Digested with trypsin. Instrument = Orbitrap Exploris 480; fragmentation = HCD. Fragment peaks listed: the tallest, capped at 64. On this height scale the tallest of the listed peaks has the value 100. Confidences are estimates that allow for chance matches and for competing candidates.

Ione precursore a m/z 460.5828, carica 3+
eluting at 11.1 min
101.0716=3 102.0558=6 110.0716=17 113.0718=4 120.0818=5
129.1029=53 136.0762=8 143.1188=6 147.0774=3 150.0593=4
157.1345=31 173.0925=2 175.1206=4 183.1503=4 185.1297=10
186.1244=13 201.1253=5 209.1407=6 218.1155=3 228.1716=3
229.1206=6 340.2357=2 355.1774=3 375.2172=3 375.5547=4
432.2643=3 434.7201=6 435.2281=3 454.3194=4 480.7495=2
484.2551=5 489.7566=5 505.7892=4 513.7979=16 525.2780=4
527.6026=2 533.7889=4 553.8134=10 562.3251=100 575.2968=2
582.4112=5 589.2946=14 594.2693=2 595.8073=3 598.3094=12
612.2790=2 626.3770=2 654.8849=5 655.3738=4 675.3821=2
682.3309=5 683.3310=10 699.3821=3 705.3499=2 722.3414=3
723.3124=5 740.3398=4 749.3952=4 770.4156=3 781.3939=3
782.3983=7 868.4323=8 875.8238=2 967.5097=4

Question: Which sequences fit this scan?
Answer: AIEVVKQEGAHAQ
Reliability: 0.99

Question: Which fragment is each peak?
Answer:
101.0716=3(immonium Q) 102.0558=6(immonium E) 110.0716=17(immonium H) 113.0718=4(n/a) 120.0818=5(n/a)
129.1029=53(n/a) 136.0762=8(n/a) 143.1188=6(n/a) 147.0774=3(y(1)) 150.0593=4(n/a)
157.1345=31(a(2)) 173.0925=2(n/a) 175.1206=4(n/a) 183.1503=4(n/a) 185.1297=10(b(2))
186.1244=13(n/a) 201.1253=5(n/a) 209.1407=6(n/a) 218.1155=3(y(2)) 228.1716=3(n/a)
229.1206=6(n/a) 340.2357=2(n/a) 355.1774=3(y(3)) 375.2172=3(n/a) 375.5547=4(n/a)
432.2643=3(n/a) 434.7201=6(y(8)++) 435.2281=3(n/a) 454.3194=4(n/a) 480.7495=2(n/a)
484.2551=5(y(9)++) 489.7566=5(n/a) 505.7892=4(n/a) 513.7979=16(n/a) 525.2780=4(y(10)-NH3++)
527.6026=2(n/a) 533.7889=4(y(10)++) 553.8134=10(n/a) 562.3251=100(n/a) 575.2968=2(n/a)
582.4112=5(n/a) 589.2946=14(n/a) 594.2693=2(y(6)-H2O) 595.8073=3(n/a) 598.3094=12(y(11)++)
612.2790=2(y(6)) 626.3770=2(n/a) 654.8849=5(n/a) 655.3738=4(n/a) 675.3821=2(n/a)
682.3309=5(n/a) 683.3310=10(n/a) 699.3821=3(n/a) 705.3499=2(n/a) 722.3414=3(n/a)
723.3124=5(y(7)-NH3) 740.3398=4(y(7)) 749.3952=4(n/a) 770.4156=3(n/a) 781.3939=3(n/a)
782.3983=7(n/a) 868.4323=8(y(8)) 875.8238=2(n/a) 967.5097=4(y(9))

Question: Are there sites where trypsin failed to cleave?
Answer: Yes: after K6 (1 in all).